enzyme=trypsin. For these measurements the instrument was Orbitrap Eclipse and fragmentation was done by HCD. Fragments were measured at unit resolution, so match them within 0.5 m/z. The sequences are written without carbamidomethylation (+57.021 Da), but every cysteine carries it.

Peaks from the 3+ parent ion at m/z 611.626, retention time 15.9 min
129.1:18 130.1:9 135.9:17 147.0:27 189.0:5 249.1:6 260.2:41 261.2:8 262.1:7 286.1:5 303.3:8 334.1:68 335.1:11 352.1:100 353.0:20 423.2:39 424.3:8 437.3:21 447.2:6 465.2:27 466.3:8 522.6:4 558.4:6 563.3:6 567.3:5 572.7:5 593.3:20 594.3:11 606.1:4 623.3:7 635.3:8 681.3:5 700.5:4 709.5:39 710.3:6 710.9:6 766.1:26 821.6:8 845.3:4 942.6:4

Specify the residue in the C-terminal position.
K, lysine.

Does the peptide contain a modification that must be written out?
The answer is no.

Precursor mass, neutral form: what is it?
Take the m/z, subtract 1.00728, multiply what remains by 3, and you get 1831.856 Da.

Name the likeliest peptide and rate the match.
SSQLGDTTTGHLSSGEQK
P(correct): 99%
Close rivals: nothing close

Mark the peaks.
y1-H2O	129.1
y1 or a2	147.0
b3-NH3	286.1
b3	303.3
b9-H2O(2+)	437.3
y10(2+)	522.6
y11(2+)	572.7
y12(2+)	623.3
y6	635.3
y14-H2O(2+)	700.5
y14(2+)	709.5
y15(2+)	766.1
y9	942.6

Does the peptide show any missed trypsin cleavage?
No, none.

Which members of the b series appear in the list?
b3.

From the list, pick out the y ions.
y6, y9, y10, y11, y12, y14 and y15.